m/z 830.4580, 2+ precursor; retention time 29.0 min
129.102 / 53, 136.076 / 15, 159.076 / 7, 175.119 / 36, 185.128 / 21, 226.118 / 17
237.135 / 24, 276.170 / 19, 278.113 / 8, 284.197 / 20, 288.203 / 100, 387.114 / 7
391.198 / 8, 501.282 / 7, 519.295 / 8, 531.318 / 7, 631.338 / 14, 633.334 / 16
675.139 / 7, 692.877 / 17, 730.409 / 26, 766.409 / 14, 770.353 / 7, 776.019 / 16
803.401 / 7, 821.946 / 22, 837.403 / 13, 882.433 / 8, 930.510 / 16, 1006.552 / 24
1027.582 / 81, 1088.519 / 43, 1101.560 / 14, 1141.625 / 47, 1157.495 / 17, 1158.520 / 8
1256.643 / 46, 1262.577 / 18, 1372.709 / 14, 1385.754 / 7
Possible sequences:
1. KFKDNPTVVVEDLR, probability 99%
Modified residues: none
Elemental formula: C74H122N20O23
Calculated mass: 1658.8992 Da
Precursor error: +1.4 ppm
Share of listed intensity explained: 57%
Organism: Homo sapiens
Observed mass: 1658.901 Da
Identified fragments: {"y1": 175.119, "y2": 288.203, "y5": 631.338, "y6": 730.409, "y9": 1027.582, "y10": 1141.625, "y11": 1256.643, "y12++": 692.877, "y13++": 766.409, "b2": 276.170, "b4": 519.295, "b5": 633.334, "b8": 930.510, "b12": 1372.709, "b4-H2O": 501.282, "precursor-NH3++": 821.946, "int. FKD": 391.198}

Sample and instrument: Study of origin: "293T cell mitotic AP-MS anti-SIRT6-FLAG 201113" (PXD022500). Origin (species): Homo sapiens. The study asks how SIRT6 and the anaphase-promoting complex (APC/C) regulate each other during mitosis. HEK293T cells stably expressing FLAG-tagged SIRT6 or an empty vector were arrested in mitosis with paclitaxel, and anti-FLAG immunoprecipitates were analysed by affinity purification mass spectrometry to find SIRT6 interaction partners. The proteins underwent trypsin digestion. Setup: Q Exactive HF, HCD.